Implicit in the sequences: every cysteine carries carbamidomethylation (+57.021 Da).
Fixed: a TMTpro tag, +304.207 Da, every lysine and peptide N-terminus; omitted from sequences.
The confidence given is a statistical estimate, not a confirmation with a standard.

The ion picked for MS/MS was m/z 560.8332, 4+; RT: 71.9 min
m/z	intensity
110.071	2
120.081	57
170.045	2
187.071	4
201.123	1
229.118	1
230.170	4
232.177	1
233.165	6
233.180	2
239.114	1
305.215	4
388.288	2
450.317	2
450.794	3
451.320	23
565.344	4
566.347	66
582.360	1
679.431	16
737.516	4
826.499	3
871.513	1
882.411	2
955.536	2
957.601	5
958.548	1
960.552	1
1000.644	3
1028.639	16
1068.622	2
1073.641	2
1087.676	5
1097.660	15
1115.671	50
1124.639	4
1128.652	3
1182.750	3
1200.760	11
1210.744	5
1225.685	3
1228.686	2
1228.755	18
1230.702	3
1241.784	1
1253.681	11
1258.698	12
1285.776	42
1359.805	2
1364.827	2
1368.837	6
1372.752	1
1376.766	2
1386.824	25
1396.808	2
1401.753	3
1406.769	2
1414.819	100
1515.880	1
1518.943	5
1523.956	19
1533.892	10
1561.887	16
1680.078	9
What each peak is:
451.320	y1
566.347	y2
679.431	y3
826.499	y4
955.536	y5
737.516	b1
450.794	b2++
957.601	b3
1028.639	b4
1115.671	b5
1228.755	b6
1285.776	b7
1414.819	b8
1561.887	b9
1097.660	b5-H2O
1210.744	b6-H2O
1396.808	b8-H2O
1000.644	a4
1087.676	a5
1200.760	a6
1386.824	a8
1533.892	a9
187.071	int GE
201.123	int SI
229.118	int ID
120.081	imm F
305.215	cleaved tag
Plausible peptides:
1. KYGASIGEFIDK, very strong, 99%
Matched intensity: 79%
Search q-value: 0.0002
Taxon: Rattus norvegicus
Residues the ladder does not order: none

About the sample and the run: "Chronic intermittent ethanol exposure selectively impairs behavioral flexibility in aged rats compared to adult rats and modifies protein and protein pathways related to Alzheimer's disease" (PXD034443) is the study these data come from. Sample organism: Rattus norvegicus. Sample conditions: material: hippocampus; time: young adult (8 weeks old at start); tmt mix: ethanol gavage and water gavage rats; fraction: 12. Protease used: trypsin. Data were collected on Q Exactive HF.